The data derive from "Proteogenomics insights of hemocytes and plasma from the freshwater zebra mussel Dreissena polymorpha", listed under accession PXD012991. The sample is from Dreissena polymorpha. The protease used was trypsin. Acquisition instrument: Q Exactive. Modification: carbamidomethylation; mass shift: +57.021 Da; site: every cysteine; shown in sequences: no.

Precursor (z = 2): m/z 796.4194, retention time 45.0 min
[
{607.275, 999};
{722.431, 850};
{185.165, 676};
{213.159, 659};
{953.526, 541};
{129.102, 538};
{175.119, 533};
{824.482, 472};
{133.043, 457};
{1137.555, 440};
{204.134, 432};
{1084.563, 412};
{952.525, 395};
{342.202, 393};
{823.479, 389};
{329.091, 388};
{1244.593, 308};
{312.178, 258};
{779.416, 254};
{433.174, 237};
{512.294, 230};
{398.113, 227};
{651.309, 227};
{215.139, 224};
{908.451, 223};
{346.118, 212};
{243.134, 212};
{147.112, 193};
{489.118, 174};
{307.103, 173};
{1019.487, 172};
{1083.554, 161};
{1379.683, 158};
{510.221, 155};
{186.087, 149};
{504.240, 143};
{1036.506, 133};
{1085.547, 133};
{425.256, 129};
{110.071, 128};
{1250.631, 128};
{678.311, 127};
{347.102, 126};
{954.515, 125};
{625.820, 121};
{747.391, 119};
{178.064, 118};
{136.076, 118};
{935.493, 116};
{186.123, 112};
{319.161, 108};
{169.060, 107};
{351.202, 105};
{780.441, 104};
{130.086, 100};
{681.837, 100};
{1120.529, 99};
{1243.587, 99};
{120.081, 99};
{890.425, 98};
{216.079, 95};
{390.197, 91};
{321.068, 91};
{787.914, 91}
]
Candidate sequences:
1. VLELTQEKFNADGK | near certain
PTMs: none
Calculated monoisotopic mass: 1590.8253 Da
Error: -0.7 ppm
Backbone bonds with an ion: 11 of 13
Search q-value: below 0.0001
Source protein: Aminopeptidase (DPMN_188354, A0A9D4DQQ9)
Organism: Dreissena polymorpha
Neutral mass: 1590.824 Da
Ions assigned:
[
{607.275, 999} unknown;
{722.431, 850} unknown;
{185.165, 676} a2;
{213.159, 659} b2;
{953.526, 541} unknown;
{129.102, 538} y1-18;
{175.119, 533} unknown;
{824.482, 472} unknown;
{133.043, 457} unknown;
{1137.555, 440} y10;
{204.134, 432} y2;
{1084.563, 412} unknown;
{952.525, 395} unknown;
{342.202, 393} b3;
{823.479, 389} unknown;
{329.091, 388} unknown;
{1244.593, 308} unknown;
{312.178, 258} unknown;
{779.416, 254} unknown;
{433.174, 237} unknown;
{512.294, 230} unknown;
{398.113, 227} unknown;
{651.309, 227} y6;
{215.139, 224} unknown;
{908.451, 223} y8;
{346.118, 212} unknown;
{243.134, 212} unknown;
{147.112, 193} y1;
{489.118, 174} unknown;
{307.103, 173} unknown;
{1019.487, 172} y9-17;
{1083.554, 161} unknown;
{1379.683, 158} y12;
{510.221, 155} unknown;
{186.087, 149} unknown;
{504.240, 143} y5;
{1036.506, 133} y9;
{1085.547, 133} unknown;
{425.256, 129} unknown;
{110.071, 128} unknown;
{1250.631, 128} y11;
{678.311, 127} unknown;
{347.102, 126} unknown;
{954.515, 125} unknown;
{625.820, 121} y11^2;
{747.391, 119} unknown;
{178.064, 118} unknown;
{136.076, 118} unknown;
{935.493, 116} unknown;
{186.123, 112} y2-18;
{319.161, 108} y3;
{169.060, 107} unknown;
{351.202, 105} unknown;
{780.441, 104} unknown;
{130.086, 100} y1-17;
{681.837, 100} y12-17^2;
{1120.529, 99} y10-17;
{1243.587, 99} unknown;
{120.081, 99} F immonium;
{890.425, 98} y8-18;
{216.079, 95} unknown;
{390.197, 91} y4;
{321.068, 91} unknown;
{787.914, 91} precursor-17^2
]